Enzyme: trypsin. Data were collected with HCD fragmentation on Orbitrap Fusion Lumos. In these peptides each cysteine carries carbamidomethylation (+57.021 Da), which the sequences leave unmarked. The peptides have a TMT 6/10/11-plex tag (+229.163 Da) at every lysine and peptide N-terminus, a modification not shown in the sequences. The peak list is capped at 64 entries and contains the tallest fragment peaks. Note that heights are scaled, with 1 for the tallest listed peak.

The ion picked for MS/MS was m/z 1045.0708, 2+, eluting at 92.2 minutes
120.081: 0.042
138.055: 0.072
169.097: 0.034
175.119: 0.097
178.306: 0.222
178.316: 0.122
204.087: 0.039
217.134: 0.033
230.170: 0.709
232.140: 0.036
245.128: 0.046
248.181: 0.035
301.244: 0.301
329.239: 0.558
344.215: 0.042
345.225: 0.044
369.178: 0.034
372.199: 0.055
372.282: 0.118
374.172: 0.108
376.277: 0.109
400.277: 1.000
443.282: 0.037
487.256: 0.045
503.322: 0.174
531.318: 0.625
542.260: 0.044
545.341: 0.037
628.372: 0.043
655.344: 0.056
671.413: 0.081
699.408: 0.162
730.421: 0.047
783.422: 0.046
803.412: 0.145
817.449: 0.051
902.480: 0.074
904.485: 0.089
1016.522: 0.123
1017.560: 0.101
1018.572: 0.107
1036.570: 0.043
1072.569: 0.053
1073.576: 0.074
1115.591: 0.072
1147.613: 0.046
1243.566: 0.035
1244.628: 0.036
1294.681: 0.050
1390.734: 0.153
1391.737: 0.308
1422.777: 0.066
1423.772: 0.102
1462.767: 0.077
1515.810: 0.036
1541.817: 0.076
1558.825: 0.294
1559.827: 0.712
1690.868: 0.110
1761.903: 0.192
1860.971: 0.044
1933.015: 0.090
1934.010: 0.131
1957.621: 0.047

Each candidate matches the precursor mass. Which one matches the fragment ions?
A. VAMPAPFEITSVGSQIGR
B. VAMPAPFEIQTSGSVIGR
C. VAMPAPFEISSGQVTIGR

Best fit: C
The counts of b and y ions that match are 13 for A, 13 for B and 15 for C.

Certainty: near certain, 99%
Interpreted peaks:
120.081	imm. F
169.097	int. PA
175.119	y1
217.134	int. PF-CO
230.170	tag ion
232.140	y2
245.128	int. PF
301.244	a1
329.239	b1
345.225	y3
372.282	a2
374.172	int. PFE
400.277	b2
487.256	int. PFEI
503.322	a3
531.318	b3
542.260	int. PAPFE
545.341	y5
628.372	b4
655.344	int. PAPFEI
671.413	a5
699.408	b5
730.421	y7
817.449	y8
904.485	y9
1072.569	b8
1390.734	y13
1558.825	y15